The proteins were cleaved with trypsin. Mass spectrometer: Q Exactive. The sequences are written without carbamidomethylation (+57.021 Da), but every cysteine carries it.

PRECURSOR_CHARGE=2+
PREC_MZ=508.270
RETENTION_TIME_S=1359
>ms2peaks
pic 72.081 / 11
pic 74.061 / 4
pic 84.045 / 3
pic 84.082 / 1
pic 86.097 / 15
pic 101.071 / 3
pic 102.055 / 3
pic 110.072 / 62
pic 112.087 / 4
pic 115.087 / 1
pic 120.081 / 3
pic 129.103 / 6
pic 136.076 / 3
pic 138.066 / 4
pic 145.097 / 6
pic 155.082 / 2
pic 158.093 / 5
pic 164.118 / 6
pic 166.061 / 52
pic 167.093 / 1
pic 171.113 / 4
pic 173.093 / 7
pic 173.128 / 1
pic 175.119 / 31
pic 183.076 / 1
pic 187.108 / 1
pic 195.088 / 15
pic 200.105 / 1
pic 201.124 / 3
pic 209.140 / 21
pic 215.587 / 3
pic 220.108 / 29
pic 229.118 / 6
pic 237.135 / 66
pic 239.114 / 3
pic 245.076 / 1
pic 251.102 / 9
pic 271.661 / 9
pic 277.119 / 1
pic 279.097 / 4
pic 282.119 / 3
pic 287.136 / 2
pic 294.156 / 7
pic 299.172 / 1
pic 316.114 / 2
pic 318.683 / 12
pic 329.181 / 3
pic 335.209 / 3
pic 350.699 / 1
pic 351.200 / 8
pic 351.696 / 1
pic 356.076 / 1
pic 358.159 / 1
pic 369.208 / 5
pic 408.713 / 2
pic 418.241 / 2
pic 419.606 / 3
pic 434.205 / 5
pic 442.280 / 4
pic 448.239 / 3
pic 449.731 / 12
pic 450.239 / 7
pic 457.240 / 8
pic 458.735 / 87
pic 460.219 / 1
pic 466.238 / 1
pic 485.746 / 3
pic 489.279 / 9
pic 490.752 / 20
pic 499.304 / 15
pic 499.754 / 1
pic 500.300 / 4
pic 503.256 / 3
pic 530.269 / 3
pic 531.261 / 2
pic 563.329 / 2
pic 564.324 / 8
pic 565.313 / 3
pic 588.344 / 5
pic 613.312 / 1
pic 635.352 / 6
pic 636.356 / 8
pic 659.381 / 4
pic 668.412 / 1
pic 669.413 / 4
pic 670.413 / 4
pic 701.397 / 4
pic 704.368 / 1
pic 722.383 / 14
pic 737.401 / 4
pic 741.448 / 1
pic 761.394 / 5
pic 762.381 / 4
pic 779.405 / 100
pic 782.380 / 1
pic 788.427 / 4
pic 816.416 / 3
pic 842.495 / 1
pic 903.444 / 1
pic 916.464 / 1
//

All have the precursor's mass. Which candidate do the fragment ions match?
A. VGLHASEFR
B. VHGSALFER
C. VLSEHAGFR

Candidate B.

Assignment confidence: 99%
Fragment ions: y7 at 779.405, y8++ at 458.735, b2 at 237.135, imm H at 110.072, y1 at 175.119, a2 at 209.140, imm L/I at 86.097, HG internal at 195.088, y6 at 722.383, y8-H2O++ at 449.731, imm V at 72.081, b3 at 294.156, y5 at 635.352, y3-NH3 at 434.205, y7-H2O at 761.394, y1-NH3 at 158.093, imm R-NH3 at 112.087, y7-NH3 at 762.381, imm F at 120.081, imm E at 102.055, HGS internal at 282.119, b6 at 565.313, GSAL internal at 329.181, imm E-H2O at 84.045, y2-NH3 at 287.136, HG-CO internal at 167.093, y6-H2O at 704.368, y8 at 916.464, FE internal at 277.119, p-NH3++ at 499.754
Probably co-isolated: LDEAVAATAR [z=2] - b2 at 229.118, b3 at 358.159, y4 at 418.241, y5 at 489.279, y6 at 588.344, y7 at 659.381, y8 at 788.427